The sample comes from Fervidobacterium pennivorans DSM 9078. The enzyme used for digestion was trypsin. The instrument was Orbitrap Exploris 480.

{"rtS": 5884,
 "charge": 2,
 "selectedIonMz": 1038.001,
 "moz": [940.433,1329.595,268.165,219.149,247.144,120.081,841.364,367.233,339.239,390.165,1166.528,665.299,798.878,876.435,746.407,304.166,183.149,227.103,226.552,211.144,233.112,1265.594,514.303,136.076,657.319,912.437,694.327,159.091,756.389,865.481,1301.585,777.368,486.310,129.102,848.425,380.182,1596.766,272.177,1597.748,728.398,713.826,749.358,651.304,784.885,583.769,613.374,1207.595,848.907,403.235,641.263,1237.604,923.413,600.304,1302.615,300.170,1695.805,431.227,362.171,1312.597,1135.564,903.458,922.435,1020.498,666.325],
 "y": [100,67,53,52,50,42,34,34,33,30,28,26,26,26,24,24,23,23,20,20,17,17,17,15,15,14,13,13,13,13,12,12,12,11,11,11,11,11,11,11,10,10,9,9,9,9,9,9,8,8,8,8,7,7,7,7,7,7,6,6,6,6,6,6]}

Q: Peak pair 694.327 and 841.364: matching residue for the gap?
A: Measured gap 147.037 versus residue mass 147.035: a match to methionine (M) with oxidation.

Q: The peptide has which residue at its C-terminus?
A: D, aspartate.

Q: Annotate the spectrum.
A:
| m/z | ion |
|---|---|
| 233.11 | y2 |
| 380.18 | y3 |
| 746.41 | y7 |
| 1135.56 | y10 |
| 300.17 | b2 |
| 694.33 | b5 |
| 841.36 | b6 |
| 940.43 | b7 |
| 1166.53 | b9 |
| 583.77 | b9²⁺ |
| 1329.60 | b10 |
| 665.30 | b10²⁺ |
| 713.83 | b11²⁺ |
| 798.88 | b13²⁺ |
| 1695.81 | b14 |
| 362.17 | y3-H2O |
| 728.40 | y7-H2O |
| 1020.50 | y9-H2O |
| 777.37 | b6-CH4SO |
| 876.44 | b7-CH4SO |
| 923.41 | b7-NH3 |
| 1265.59 | b10-CH4SO |
| 272.18 | a2 |
| 912.44 | a7 |
| 183.15 | PL-CO internal |
| 211.14 | PL internal |
| 219.15 | VF-CO internal |
| 227.10 | PE internal |
| 247.14 | VF internal |
| 268.17 | PLG internal |
| 304.17 | GVF internal |
| 367.23 | PLGV internal |
| 390.17 | PEY internal |
| 403.24 | GVFV internal |
| 431.23 | YPLG internal |
| 514.30 | PLGVF internal |
| 600.30 | PEYPL internal |
| 613.37 | PLGVFV internal |
| 657.32 | PEYPLG internal |
| 120.08 | imm(F) |
| 136.08 | imm(Y) |
| 159.09 | imm(W) |

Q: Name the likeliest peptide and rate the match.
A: WLEQHM[Oxidation]VPEYPLGVFVD
Confidence in the match: 0.99

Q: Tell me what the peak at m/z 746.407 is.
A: The ion at m/z 746.407 is y7, corresponding to the last 7 residues (PLGVFVD), charge 1+.

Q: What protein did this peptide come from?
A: 2-oxoacid:ferredoxin oxidoreductase, beta subunit (Ferpe_0350, H9UAE8), residues 229 to 245.

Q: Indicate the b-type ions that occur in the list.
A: b2, b5, b6, b7, b9, b10, b11, b13 and b14.